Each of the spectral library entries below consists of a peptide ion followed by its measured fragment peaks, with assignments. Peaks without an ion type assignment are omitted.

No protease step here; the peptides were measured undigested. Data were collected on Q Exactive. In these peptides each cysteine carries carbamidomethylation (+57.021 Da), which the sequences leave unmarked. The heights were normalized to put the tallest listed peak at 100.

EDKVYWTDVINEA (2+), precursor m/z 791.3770
159.0918 35 imm(W)
201.0871 58 y2-H2O
216.0979 36 int. NE-CO
226.0821 22 int. NE-H2O
228.1346 13 int. IN
244.0928 100 int. NE
316.1497 17 int. TDV
333.1410 19 y3
355.1617 13 b3-H2O
357.1772 19 int. INE
373.1718 17 b3
429.1999 14 y4-NH3
454.2281 41 b4-H2O
472.2419 35 b4
617.2917 20 b5-H2O
635.3025 22 b5
821.3883 16 b6
1019.4453 15 b8-H2O
1037.4563 50 b8
1136.5244 48 b9
Match confidence: confident, 99%

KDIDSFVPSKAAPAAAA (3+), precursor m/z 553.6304
143.0817 9 y2-H2O
161.0923 40 y2
226.1184 7 b2-H2O
240.1347 18 int. AAP
244.1294 19 b2
311.1711 15 int. AAPA
313.1871 11 int. PSK
339.2025 7 b3-H2O
357.2134 7 b3
384.2250 10 int. PSKA
400.2197 8 y5
455.2616 26 int. PSKAA
472.2409 16 b4
541.2600 7 b5-H2O
559.2732 10 b5
630.3357 12 b12^2
678.3461 18 a6
688.3287 12 b6-H2O
706.3411 68 b6
714.3819 15 b14^2
749.8995 7 b15^2
777.4191 15 a7
787.3971 17 b7-H2O
805.4097 100 b7
854.4733 15 y10
1259.6619 9 b12
Match confidence: confident, 99%

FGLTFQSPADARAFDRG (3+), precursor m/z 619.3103
177.1024 11 a2
185.0923 16 int. SP
197.1289 11 int. LT-H2O
205.0974 28 b2
215.1392 15 int. LT
221.1286 17 int. TF-CO
232.1405 29 y2
249.1236 7 int. TF
254.1502 8 int. GLT-H2O
272.1604 8 int. GLT
276.1346 7 int. FQ
318.1814 9 b3
396.7096 100 y7^2
401.2184 11 b4-H2O
419.2297 7 b4
529.7557 8 y10-NH3^2
538.2675 26 y10^2
565.2697 31 y5
573.2740 7 y11-NH3^2
581.7845 56 y11^2
636.8092 14 y12-H2O^2
637.3029 28 y12-NH3^2
645.8135 54 y12^2
719.3480 96 y13^2
761.3613 7 y14-NH3^2
769.8720 94 y14^2
792.4116 17 y7
826.4125 11 y15^2
854.9266 25 y16^2
1058.5060 18 y10-NH3
1145.5388 7 y11-NH3
Match confidence: confident, 99%